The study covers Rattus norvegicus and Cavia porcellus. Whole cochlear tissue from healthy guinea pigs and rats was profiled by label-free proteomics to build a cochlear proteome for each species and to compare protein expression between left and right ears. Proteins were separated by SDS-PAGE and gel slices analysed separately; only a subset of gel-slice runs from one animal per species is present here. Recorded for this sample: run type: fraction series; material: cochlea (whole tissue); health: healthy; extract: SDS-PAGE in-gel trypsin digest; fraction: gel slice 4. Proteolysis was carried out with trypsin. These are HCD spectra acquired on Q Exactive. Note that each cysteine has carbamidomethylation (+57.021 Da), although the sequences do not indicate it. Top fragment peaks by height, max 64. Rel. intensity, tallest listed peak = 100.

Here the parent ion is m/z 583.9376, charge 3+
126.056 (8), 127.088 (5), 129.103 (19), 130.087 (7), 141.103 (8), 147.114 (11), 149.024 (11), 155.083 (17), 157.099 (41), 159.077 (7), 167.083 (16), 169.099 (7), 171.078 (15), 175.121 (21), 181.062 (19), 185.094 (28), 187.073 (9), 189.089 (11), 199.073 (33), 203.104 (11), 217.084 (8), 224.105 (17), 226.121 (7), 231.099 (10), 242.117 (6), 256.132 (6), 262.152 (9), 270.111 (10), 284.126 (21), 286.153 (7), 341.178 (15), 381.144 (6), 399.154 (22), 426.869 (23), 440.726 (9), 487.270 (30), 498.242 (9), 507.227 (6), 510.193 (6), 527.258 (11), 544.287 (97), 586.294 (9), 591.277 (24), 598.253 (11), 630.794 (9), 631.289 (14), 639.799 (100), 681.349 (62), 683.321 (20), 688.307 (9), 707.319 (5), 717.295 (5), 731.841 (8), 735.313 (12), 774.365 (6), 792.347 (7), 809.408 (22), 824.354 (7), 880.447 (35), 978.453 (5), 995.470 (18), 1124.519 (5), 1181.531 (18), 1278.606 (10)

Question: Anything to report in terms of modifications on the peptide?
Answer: None to report.

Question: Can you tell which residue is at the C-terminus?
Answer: Residue: arginine (R).

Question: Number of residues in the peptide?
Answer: The peptide is 17 residues long.

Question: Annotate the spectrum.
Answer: y1 +R = 175.121, y2 +S = 262.152, y4 +PQ = 487.270, y5 +G = 544.287, y6 +H = 681.349, y6^2 = 341.178, y7 +Q = 809.408, y8 +A = 880.447, y8^2 = 440.726, y9 +D = 995.470, y9^2 = 498.242, y10 +E = 1124.519, y11 +G = 1181.531, y11^2 = 591.277, y12 +P = 1278.606, y12^2 = 639.799, y13^2 +S = 683.321, y14^2 +P = 731.841, b2 +ES = 217.084, y5-NH3 = 527.258, y9-NH3 = 978.453, y12-H2O^2 = 630.794, y12-NH3^2 = 631.289, b2-H2O = 199.073, b3-H2O = 270.111, a2 = 189.089, int(PG-CO) = 127.088, int(AP-CO) = 141.103, int(PG) = 155.083, int(PS-CO) = 157.099, int(SA) = 159.077, int(PS-H2O) = 167.083, int(AP) = 169.099, int(PS) = 185.094, int(GE) = 187.073, int(SPG-H2O) = 224.105, int(PQ) = 226.121, int(SPG) = 242.117, int(SAP) = 256.132, int(PGE) = 284.126, int(PGED) = 399.154, int(PGEDAQ) = 598.253

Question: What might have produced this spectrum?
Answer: ESAPSPGEDAQHGPQSR, 0.99

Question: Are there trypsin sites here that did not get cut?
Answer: No missed cleavages.